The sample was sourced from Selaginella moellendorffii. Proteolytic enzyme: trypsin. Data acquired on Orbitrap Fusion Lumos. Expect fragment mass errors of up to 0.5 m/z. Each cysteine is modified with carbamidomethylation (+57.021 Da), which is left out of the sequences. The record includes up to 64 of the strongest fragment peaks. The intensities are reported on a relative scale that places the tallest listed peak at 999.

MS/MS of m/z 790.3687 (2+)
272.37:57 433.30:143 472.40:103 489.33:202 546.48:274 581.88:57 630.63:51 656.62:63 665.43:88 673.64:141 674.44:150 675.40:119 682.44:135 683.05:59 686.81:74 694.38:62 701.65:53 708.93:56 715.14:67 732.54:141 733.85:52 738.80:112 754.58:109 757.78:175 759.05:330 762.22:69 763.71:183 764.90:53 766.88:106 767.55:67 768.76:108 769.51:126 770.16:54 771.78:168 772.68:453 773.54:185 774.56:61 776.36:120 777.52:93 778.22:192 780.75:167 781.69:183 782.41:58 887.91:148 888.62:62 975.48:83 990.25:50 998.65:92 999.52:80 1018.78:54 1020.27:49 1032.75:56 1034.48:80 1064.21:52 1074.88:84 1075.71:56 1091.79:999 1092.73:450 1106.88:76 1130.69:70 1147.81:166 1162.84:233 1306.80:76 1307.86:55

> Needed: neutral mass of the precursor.
1578.723 Da, found by subtracting 1.00728 from the m/z and multiplying the difference by 2.

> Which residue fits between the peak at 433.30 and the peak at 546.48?
Peak-to-peak difference 113.18; matches leucine or isoleucine (L/I), residue mass 113.08.

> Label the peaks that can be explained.
433.30,y4
546.48,y5
732.54,y7
1091.79,y10
1162.84,y11
581.88,y11^2
682.44,y13^2
489.33,b5
701.65,b7
1034.48,b10
1147.81,b11
472.40,b5-NH3
1130.69,b11-NH3
781.69,parent-H2O^2
1092.73,y10 13C

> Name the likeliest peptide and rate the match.
* SESNAPDM(+15.99)SVLSAQK, 0.99

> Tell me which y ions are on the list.
y4, y5, y7, y10, y11 and y13.

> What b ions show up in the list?
b5, b7, b10 and b11.